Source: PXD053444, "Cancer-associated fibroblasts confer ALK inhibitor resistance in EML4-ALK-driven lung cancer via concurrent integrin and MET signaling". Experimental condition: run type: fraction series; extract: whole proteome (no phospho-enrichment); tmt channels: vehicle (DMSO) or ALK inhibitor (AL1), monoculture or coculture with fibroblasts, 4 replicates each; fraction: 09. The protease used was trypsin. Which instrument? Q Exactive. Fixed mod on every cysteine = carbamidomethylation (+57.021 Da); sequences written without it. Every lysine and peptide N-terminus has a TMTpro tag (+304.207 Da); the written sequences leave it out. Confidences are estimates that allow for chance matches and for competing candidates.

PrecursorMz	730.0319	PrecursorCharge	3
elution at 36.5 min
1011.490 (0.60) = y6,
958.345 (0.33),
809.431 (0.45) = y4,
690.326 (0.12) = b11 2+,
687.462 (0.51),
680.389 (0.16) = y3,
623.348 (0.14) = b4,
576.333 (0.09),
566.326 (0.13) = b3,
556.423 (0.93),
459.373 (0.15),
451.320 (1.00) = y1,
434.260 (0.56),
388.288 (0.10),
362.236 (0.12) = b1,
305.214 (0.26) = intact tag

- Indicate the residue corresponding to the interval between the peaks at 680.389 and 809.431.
  The peaks are 129.042 apart, matching glutamate (E) with residue mass 129.043.

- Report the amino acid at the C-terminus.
  Lysine (K)

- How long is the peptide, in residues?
  The peptide is 15 residues long.

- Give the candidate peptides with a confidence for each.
  GGFGPRDADSDENDK
P(correct): 99%